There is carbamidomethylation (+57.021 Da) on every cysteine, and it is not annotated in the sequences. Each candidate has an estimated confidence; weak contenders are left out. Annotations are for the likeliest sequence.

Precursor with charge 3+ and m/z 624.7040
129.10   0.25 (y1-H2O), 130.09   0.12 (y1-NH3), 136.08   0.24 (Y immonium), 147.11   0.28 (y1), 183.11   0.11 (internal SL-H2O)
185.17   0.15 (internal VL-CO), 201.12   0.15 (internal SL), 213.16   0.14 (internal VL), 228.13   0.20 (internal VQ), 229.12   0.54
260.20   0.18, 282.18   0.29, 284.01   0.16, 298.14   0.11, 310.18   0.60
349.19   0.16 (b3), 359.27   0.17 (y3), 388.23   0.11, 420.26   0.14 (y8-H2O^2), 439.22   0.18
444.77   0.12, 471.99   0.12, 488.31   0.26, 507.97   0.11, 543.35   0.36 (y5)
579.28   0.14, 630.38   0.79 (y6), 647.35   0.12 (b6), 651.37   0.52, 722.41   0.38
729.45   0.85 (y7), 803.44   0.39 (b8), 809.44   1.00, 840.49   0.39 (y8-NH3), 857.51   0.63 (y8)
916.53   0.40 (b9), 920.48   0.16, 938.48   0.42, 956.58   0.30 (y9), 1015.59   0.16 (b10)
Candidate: YGKLGQGVLVQVSPSLVK (confidence 99%)
Modifications: none | Calculated mass: 1871.0880 Da | Share of listed intensity explained: 55% | Bonds covered: 10 of 17 | Protein's organism: Homo sapiens | Precursor neutral mass: 1871.090 Da | Residues whose order the peaks leave open: Y1-K3, L4-Q6, G7-V8, P14-S15, L16-V17

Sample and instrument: The sample comes from Homo sapiens. Digestion protease: trypsin. Fragmentation by HCD.